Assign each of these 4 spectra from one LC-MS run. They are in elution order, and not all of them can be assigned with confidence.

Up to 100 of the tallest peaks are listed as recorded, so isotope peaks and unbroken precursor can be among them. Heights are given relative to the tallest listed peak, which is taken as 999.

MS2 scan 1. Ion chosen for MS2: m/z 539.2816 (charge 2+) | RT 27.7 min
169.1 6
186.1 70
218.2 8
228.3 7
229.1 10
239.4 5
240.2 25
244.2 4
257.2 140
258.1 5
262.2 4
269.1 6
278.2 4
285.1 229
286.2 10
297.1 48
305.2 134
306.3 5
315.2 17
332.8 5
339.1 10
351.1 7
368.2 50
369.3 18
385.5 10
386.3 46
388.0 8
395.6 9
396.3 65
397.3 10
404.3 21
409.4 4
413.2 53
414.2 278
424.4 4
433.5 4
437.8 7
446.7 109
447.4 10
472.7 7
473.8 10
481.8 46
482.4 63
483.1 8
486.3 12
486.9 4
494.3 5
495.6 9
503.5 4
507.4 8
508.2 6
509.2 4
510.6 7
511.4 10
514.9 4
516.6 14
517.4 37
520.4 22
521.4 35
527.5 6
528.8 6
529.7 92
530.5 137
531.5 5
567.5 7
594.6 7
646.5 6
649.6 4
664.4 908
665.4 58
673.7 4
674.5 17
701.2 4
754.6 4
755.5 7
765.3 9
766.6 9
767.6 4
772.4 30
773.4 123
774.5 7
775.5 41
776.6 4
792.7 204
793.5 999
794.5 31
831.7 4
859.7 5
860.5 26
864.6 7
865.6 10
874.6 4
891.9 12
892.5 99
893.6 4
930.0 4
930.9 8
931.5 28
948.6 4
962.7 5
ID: GGAVQ(+0.98)PYVSAK [very high]
Ion assignments: b3 = 186.1 | a4 = 257.2 | b4 = 285.1 | y3 = 305.2 | b5-H2O = 396.3 | b5-H2O 13C = 397.3 | y4 = 404.3 | b5 = 414.2 | y8(2+) = 446.7 | y9(2+) = 482.4 | p-H2O(2+) = 530.5 | y6 = 664.4 | y6 13C = 665.4 | b8 = 773.4 | b8 13C = 774.5 | y7-H2O = 775.5 | y7-H2O 13C = 776.6 | y7 = 793.5 | y7 13C = 794.5 | b9 = 860.5 | y8 = 892.5 | y8 13C = 893.6 | b10 = 931.5

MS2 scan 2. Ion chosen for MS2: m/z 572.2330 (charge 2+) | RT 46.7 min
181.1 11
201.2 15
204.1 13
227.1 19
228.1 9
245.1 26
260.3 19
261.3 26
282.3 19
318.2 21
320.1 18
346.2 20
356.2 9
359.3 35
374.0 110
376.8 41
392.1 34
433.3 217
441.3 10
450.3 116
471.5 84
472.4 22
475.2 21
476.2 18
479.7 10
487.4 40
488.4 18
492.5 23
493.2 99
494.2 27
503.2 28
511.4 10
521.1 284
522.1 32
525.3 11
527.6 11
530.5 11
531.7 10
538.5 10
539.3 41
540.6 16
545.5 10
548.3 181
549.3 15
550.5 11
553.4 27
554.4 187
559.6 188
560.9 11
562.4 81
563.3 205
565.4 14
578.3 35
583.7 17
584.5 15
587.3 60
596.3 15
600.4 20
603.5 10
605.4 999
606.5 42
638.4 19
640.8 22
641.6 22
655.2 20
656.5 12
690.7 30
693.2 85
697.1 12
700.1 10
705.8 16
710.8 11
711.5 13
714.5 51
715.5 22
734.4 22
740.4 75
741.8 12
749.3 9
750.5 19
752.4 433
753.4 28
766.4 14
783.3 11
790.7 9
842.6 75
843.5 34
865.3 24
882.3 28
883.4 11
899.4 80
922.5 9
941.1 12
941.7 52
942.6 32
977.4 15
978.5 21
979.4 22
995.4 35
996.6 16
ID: EDFFGDN(+0.98)GGGK [very high]
Ion assignments: b2 = 245.1 | y3 = 261.3 | y4 = 318.2 | y8(2+) = 376.8 | b3 = 392.1 | y5 = 433.3 | y9(2+) = 450.3 | b4 = 539.3 | y6 = 548.3 | y6 13C = 549.3 | p-H2O(2+) = 563.3 | b5-H2O = 578.3 | y7-H2O = 587.3 | y7 = 605.4 | y7 13C = 606.5 | b6-H2O = 693.2 | y8-H2O = 734.4 | y8 = 752.4 | y8 13C = 753.4 | b8-H2O = 865.3 | y9-NH3 = 882.3 | y9 = 899.4 | b10-H2O = 979.4

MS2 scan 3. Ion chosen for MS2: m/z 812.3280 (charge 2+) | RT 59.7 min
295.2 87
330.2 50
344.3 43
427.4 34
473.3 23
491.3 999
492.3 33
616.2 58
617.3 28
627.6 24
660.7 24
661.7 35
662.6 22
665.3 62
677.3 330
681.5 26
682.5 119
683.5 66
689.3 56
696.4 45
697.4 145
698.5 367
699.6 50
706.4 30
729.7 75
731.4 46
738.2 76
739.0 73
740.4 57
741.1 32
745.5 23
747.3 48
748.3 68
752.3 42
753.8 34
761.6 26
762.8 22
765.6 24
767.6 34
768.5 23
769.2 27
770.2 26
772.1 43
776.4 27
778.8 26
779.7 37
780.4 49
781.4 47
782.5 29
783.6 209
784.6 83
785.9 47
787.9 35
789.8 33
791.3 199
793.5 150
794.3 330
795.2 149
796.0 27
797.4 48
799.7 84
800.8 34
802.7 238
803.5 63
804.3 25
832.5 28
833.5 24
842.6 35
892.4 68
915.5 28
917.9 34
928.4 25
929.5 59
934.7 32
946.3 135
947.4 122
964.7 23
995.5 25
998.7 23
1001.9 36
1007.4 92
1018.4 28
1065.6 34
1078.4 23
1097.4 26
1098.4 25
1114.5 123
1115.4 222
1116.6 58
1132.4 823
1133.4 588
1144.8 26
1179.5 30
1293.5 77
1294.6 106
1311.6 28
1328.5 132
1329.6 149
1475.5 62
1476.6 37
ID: DITN(+0.98)GDDTNWPVM(+15.99)E [high]
Ion assignments: y2 = 295.2 | b3 = 330.2 | y4-H2O = 473.3 | y4 = 491.3 | y4 13C = 492.3 | y5 = 677.3 | y6 = 791.3 | y7 = 892.4 | b9-H2O = 929.5 | y8 = 1007.4 | b10-H2O = 1115.4 | b10-H2O 13C = 1116.6 | y10 = 1179.5 | y11 = 1294.6 | b12-H2O = 1311.6 | b12 = 1329.6

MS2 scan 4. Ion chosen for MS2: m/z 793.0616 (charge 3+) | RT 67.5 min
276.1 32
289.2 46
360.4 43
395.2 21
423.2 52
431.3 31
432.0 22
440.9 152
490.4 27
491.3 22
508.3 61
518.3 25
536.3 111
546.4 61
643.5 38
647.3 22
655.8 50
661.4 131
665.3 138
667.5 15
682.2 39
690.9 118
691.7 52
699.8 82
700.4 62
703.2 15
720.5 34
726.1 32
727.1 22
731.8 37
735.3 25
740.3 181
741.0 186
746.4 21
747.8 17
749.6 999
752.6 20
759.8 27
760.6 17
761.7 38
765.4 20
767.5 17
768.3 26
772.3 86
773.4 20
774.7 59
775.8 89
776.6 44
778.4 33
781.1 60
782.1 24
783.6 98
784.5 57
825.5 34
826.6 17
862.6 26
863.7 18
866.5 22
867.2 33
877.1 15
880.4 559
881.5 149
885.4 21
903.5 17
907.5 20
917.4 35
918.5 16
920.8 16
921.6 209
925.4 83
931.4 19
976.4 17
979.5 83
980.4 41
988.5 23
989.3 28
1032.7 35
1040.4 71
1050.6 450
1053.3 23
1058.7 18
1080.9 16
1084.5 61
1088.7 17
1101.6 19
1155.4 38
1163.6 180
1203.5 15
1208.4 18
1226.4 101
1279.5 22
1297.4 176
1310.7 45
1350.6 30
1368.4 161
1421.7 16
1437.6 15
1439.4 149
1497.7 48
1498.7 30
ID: HLQTYVNN(+0.98)LNSLVPGTEYEGK [low]; HLQTYVN(+0.98)NLNSLVPGTEYEGK [very low]; HLQ(+0.98)TYVNNLNSLVPGTEYEGK [very low]
Ion assignments (first sequence): y8(2+) = 440.9 | y12(2+) = 647.3 | b12-H2O(2+) = 690.9 | b12(2+) = 699.8 | b13-H2O(2+) = 740.3 | b13(2+) = 749.6 | y14(2+) = 761.7 | y7-H2O = 765.4 | y7 = 783.6 | y7 13C = 784.5 | y8 = 880.4 | y8 13C = 881.5 | y9 = 979.5 | y9 13C = 980.4 | b9 = 1084.5 | b13 = 1497.7 | b13 13C = 1498.7

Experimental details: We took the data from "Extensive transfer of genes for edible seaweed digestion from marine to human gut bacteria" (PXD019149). The sample derives from Bacteroides thetaiotaomicron. Conditions of this sample: strain: 3731. Digestion enzyme: trypsin. MS2 spectra: CID, acquired on LTQ Orbitrap Classic. Fragments were measured at unit resolution, so match them within 0.5 m/z.